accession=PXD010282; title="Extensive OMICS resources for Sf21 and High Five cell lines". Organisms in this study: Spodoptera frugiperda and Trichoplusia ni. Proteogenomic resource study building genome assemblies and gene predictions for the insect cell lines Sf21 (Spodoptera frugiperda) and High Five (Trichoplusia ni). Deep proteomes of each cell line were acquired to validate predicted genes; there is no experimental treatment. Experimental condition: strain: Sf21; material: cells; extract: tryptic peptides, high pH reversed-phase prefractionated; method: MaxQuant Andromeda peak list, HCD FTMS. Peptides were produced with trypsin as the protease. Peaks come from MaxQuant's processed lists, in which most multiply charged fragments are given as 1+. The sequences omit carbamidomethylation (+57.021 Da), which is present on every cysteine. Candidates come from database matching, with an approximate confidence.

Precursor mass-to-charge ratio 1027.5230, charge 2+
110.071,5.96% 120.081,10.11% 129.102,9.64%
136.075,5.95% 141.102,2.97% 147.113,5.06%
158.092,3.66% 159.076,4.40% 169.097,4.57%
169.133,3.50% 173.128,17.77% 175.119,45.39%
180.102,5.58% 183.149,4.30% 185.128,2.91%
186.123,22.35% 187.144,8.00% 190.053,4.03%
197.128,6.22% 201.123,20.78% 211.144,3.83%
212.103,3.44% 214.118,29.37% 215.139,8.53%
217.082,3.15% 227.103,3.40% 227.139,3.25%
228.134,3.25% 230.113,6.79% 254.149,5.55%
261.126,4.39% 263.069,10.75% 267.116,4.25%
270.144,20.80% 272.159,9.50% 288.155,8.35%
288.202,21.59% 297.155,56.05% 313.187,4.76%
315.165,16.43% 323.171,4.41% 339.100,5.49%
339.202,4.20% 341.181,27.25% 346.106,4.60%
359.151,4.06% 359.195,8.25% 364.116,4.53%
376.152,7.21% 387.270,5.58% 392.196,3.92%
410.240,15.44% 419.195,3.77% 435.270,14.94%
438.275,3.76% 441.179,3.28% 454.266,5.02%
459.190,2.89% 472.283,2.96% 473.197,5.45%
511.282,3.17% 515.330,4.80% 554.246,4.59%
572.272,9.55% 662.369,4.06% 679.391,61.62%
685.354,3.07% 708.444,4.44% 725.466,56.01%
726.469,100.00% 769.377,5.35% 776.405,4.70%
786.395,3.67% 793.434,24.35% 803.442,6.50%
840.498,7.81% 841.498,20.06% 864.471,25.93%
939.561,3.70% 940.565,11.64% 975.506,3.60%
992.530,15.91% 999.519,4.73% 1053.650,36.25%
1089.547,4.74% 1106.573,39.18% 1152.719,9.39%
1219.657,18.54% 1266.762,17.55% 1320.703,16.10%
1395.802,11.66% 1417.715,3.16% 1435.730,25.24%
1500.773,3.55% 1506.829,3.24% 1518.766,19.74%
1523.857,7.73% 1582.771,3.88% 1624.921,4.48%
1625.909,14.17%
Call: SLSALM(ox)DTLNQANPFFIR - secure
Mods: oxidation on M6 | Share of listed intensity explained: 43% | Cleavages seen: 15 of 17 | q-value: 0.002 | Neutral mass: 2053.031 Da | Specificity: one end was not made by the enzyme | Order not fixed by the main ion series: S1-L2, P14-F15
Fragment annotation:
120.081 Imm-F
158.092 y1-NH3
173.128 a2
175.119 y1
201.123 b2
254.149 int. LSA-H2O
270.144 b3-H2O
272.159 int. LSA
288.155 b3
288.202 y2
341.181 b4-H2O
346.106 int. M(ox)DT-H2O
359.195 b4
364.116 int. M(ox)DT
376.152 int. LM(ox)D
392.196 int. PFF
419.195 int. SALM(ox)
435.270 y3
454.266 b5-H2O
662.369 y5-NH3
679.391 y5
776.405 y6-NH3
793.434 y6
864.471 y7
975.506 y8-NH3
992.530 y8
1089.547 y9-NH3
1106.573 y9
1219.657 y10
1320.703 y11
1417.715 y12-H2O
1435.730 y12
1518.766 y13-CH4SO
1582.771 y13